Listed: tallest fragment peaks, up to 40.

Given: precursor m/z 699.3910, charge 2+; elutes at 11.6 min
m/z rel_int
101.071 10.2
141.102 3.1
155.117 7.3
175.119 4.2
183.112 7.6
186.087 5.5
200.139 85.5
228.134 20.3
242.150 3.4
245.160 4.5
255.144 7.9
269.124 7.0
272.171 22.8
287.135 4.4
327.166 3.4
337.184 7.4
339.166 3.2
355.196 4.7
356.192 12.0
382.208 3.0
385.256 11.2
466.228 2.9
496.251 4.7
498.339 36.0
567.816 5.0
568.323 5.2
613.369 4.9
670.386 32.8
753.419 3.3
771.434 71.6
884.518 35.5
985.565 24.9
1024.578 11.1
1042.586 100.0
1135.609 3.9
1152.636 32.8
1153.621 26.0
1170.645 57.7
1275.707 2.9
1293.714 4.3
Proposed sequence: NIQGTITGDILPR (firm)
PTMs: none | Mass error: +0.0 ppm | Intensity explained: 91% | Backbone bonds with an ion: 11 of 12 | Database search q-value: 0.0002 | Neutral mass: 1396.767 Da
Fragment matches: 1042.586 y(10), 200.139 a(2), 771.434 y(7), 1170.645 y(11), 498.339 y(4), 884.518 y(8), 1152.636 y(11)-H2O, 670.386 y(6), 1153.621 y(11)-NH3, 985.565 y(9), 272.171 y(2), 228.134 b(2), 356.192 b(3), 385.256 y(3), 1024.578 y(10)-H2O, 101.071 immonium Q, 255.144 y(2)-NH3, 269.124 int QGT-H2O, 186.087 int QG, 613.369 y(5), 496.251 b(5)-H2O, 287.135 int QGT, 175.119 y(1), 242.150 int IQ, 753.419 y(7)-H2O, 339.166 b(3)-NH3

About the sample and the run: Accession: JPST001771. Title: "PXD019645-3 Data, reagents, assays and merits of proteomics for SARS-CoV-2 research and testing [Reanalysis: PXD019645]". Experimental condition: material: cells. Enzyme used for proteolysis: trypsin. Instrument = Orbitrap Fusion Lumos.